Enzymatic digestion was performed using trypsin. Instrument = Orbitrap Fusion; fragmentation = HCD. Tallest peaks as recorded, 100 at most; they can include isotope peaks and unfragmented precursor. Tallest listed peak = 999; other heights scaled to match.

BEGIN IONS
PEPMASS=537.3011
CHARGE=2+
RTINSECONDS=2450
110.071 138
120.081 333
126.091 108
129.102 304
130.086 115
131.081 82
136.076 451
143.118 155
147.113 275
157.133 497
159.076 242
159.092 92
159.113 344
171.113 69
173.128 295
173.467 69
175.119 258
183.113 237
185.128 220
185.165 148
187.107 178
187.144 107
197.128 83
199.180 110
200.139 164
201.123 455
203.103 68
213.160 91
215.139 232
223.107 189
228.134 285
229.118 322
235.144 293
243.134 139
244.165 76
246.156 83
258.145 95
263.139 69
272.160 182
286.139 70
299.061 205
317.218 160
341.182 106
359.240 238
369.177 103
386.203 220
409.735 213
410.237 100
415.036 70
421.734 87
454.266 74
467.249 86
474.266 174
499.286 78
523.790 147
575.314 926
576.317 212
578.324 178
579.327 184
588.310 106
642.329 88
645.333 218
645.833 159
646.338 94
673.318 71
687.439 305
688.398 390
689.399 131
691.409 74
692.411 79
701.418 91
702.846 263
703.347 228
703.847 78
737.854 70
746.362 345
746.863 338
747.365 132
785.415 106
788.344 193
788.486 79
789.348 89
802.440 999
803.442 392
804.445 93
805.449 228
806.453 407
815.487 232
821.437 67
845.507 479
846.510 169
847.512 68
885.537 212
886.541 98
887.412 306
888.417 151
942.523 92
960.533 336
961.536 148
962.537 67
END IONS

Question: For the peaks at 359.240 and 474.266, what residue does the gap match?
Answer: The distance between the peaks is 115.026, which fits the residue mass of aspartate (D), 115.027.

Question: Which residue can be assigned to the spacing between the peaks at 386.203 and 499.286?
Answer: The distance between the peaks is 113.083, which fits the residue mass of leucine or isoleucine (L/I), 113.084.

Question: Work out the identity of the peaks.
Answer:
175.119	y1 +R
246.156	y2 +A
359.240	y3 +I
474.266	y4 +D
575.314	y5 +T
688.398	y6 +I
802.440	y7 +N
159.076	b2 +TG
272.160	b3 +I
386.203	b4 +N
499.286	b5 +I
785.415	y7-NH3
369.177	b4-NH3
131.081	a2
244.165	a3
576.317	y5+i
689.399	y6+i
803.442	y7+i
804.445	y7+2i

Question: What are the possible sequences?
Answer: TGINITDIAR (confidence 99%)

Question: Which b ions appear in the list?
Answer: b2, b3, b4 and b5.

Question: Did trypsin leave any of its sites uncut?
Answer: None present.

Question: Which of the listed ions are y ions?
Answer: y1, y2, y3, y4, y5, y6 and y7.

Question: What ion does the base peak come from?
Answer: m/z 802.440 is assigned as y7, that is, the last 7 residues (NITDIAR), charge 1+.